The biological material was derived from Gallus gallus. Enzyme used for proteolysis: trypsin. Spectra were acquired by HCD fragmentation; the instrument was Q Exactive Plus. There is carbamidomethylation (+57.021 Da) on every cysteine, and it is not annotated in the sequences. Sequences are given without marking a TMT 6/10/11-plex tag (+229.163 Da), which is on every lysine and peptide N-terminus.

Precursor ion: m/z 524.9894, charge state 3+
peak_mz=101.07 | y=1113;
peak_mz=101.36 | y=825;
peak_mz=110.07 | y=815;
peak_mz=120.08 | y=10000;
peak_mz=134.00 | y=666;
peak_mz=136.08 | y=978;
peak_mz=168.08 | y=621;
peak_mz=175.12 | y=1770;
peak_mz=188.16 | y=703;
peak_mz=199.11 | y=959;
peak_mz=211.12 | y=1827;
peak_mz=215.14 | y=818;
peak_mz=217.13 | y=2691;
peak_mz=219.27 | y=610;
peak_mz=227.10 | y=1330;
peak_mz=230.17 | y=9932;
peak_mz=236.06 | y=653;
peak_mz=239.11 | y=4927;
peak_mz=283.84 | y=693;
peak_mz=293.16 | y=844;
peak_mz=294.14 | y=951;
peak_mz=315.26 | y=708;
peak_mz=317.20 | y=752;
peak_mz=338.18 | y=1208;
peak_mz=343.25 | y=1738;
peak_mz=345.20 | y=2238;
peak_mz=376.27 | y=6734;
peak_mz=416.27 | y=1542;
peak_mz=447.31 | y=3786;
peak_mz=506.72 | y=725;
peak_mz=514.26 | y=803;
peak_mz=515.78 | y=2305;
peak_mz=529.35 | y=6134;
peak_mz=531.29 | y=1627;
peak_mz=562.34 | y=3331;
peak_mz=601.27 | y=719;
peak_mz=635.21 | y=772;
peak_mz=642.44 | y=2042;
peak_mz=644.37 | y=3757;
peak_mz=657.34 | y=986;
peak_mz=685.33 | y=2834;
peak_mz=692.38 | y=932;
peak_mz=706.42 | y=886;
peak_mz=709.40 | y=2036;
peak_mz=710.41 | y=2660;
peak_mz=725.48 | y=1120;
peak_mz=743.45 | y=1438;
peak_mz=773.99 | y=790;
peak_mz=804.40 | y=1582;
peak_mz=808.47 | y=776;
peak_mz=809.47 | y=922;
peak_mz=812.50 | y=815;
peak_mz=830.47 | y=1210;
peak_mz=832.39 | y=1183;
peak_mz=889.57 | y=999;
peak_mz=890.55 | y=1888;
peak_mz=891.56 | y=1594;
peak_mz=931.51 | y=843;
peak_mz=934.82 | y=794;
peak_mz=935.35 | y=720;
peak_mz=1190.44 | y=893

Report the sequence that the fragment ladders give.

The 3+ precursor at m/z 524.9894 corresponds to a neutral mass of 1571.946 Da.

y series, C-terminal end first, starting from the mass of water plus a proton (19.018):
y1 175.12: +156.10 = R
y ion 531.29: +356.17 = a stretch of undetermined residues
y ion 644.37: +113.08 = L/I
y ion 743.45: +99.08 = V
y ion 830.47: +87.02 = S
y ion 931.51: +101.04 = T
Spacing between the final y ion and MH+: 641.44 = a stretch of undetermined residues

b ladder as read from the N-terminus, with a proton (1.007) as the base:
b1 317.20: +316.19 = S with the terminal +229.16
b2 416.27: +99.07 = V
b3 529.35: +113.08 = L/I
b4 642.44: +113.09 = L/I

Sequence with mass gaps: SVLLTSVL{356.17}R. Mass does not tell L from I, so L stands for either.

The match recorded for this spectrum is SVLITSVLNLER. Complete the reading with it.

356.17 = NLE (calculated 356.170)
The peptide's calculated mass is 1571.945 Da.

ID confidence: almost certain
Fragment annotation:
* 175.12 = y1
* 531.29 = y4
* 644.37 = y5
* 743.45 = y6
* 830.47 = y7
* 931.51 = y8
* 317.20 = b1
* 416.27 = b2
* 529.35 = b3
* 642.44 = b4
* 514.26 = y4-NH3
* 725.48 = b5-H2O
* 812.50 = b6-H2O
* 230.17 = intact tag